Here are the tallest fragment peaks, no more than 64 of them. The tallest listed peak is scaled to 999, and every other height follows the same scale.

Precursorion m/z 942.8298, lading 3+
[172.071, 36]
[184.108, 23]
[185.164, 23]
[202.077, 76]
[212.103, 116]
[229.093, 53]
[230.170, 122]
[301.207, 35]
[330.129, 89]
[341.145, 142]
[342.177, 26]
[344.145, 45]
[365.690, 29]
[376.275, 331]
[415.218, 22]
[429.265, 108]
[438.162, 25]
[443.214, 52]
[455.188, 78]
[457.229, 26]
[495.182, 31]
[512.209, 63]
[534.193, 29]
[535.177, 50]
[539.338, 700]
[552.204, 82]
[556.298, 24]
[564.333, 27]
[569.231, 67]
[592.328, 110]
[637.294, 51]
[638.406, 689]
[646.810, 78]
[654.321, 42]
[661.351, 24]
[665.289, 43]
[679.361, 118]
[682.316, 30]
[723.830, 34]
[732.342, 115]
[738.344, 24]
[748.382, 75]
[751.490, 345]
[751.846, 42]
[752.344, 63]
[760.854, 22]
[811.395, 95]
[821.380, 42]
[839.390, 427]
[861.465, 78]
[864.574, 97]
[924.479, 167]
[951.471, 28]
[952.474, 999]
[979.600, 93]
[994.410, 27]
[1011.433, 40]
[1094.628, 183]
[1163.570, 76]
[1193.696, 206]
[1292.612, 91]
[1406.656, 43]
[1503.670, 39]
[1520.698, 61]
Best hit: [+229.1629]-AQYSC[+57.0215]LPNENGGIVDDLIVYK[+229.1629]
Est. probability: 99%
Next best: -
Modifications: a TMT 6/10/11-plex tag on the N-terminus, carbamidomethylation on C5 and a TMT 6/10/11-plex tag on K21 | Formula: C120[13C]8H202N28[15N]2O39S | Calculated monoisotopic mass: 2825.4675 Da | Intensity explained: 84% | Bonds covered: 18 of 20 | Neutral mass: 2825.468 Da | Order taken from the database: P7-N8
Fragment annotation: 172.071 -> int(NG), 184.108 -> int(PN-CO), 212.103 -> int(PN), 229.093 -> int(NGG), 230.170 -> cleaved tag, 301.207 -> b1, 330.129 -> int(VDD), 341.145 -> int(PNE), 342.177 -> int(NGGI), 344.145 -> int(DDL), 376.275 -> y1, 429.265 -> b2, 443.214 -> int(IVDD), 455.188 -> int(PNEN), 457.229 -> int(DDLI), 512.209 -> int(PNENG), 539.338 -> y2, 564.333 -> a3, 569.231 -> int(PNENGG), 592.328 -> b3, 638.406 -> y3, 661.351 -> b4-H2O, 679.361 -> b4, 751.490 -> y4, 811.395 -> a5, 821.380 -> b5-H2O, 839.390 -> b5, 864.574 -> y5, 924.479 -> a6, 952.474 -> b6, 979.600 -> y6, 1094.628 -> y7, 1163.570 -> b8, 1193.696 -> y8, 1292.612 -> b9, 1406.656 -> b10, 1503.670 -> b12-NH3, 1520.698 -> b12

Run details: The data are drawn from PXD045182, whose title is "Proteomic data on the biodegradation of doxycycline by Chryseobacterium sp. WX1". Species sampled: Chryseobacterium sp. P567. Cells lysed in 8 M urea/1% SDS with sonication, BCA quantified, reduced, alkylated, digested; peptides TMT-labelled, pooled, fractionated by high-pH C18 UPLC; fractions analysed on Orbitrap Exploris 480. Experimental condition: strain: WX1; material: cells; time: 24 h; medium: doxycycline degradation medium. The digesting enzyme was trypsin. Instrument used: Orbitrap Exploris 480. Fragmentation used: HCD.